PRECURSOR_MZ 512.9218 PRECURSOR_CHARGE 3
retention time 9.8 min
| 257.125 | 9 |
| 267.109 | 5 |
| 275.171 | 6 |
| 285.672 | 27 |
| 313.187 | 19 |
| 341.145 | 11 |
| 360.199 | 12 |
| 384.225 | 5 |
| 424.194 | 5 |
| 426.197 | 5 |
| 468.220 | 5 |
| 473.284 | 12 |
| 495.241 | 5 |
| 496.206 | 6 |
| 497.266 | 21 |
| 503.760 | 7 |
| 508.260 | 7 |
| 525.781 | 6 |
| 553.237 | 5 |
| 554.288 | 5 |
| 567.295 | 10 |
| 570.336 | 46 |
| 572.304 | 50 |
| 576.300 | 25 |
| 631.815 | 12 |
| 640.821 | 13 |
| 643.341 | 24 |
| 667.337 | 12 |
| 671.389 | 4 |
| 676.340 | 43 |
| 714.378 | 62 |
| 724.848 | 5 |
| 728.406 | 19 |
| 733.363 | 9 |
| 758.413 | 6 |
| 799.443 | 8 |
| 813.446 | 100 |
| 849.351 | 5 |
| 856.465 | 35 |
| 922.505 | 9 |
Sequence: ANAETGHGAGTPLNAR (confidence 99%)
Modifications: none; Calculated monoisotopic mass: 1535.7441 Da; Precursor error: -0.3 ppm; Intensity explained: 49%; Backbone bonds with an ion: 13 of 15; Measured neutral mass: 1535.744 Da; Residues the ladder does not order: N14-R16
Labelled peaks:
| 257.125 | 9 | = b3
| 267.109 | 5 | = ?
| 275.171 | 6 | = ?
| 285.672 | 27 | = y5++
| 313.187 | 19 | = ?
| 341.145 | 11 | = ?
| 360.199 | 12 | = y3
| 384.225 | 5 | = ?
| 424.194 | 5 | = ?
| 426.197 | 5 | = ?
| 468.220 | 5 | = ?
| 473.284 | 12 | = y4
| 495.241 | 5 | = ?
| 496.206 | 6 | = ?
| 497.266 | 21 | = y10++
| 503.760 | 7 | = ?
| 508.260 | 7 | = ?
| 525.781 | 6 | = y11++
| 553.237 | 5 | = ?
| 554.288 | 5 | = ?
| 567.295 | 10 | = y12-H2O++
| 570.336 | 46 | = y5
| 572.304 | 50 | = ?
| 576.300 | 25 | = y12++
| 631.815 | 12 | = y13-H2O++
| 640.821 | 13 | = y13++
| 643.341 | 24 | = ?
| 667.337 | 12 | = y14-H2O++
| 671.389 | 4 | = y6
| 676.340 | 43 | = y14++
| 714.378 | 62 | = ?
| 724.848 | 5 | = y15-NH3++
| 728.406 | 19 | = y7
| 733.363 | 9 | = y15++
| 758.413 | 6 | = ?
| 799.443 | 8 | = y8
| 813.446 | 100 | = ?
| 849.351 | 5 | = b10-NH3
| 856.465 | 35 | = y9
| 922.505 | 9 | = ?
Probably mixed in: NVVAAPAEQK (2+), giving y2 (275.171) | b3 (313.187) | b4 (384.225) | y5 (572.304) | y6 (643.341) | y7 (714.378) | y8 (813.446)

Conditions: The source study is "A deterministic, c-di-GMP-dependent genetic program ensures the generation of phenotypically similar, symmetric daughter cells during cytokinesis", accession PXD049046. The sample was taken from Myxococcus xanthus. Sample conditions: material: cells; treatment: biotin 100 µM and cephalexin 35 µg/ml; time: 4 h; medium: 1% CTT liquid medium; extract: streptavidin enrichment of biotinylated proteins, on-bead tryptic digest. The protein sample was treated with trypsin for digestion. Which instrument and fragmentation? Orbitrap Exploris 480 and HCD.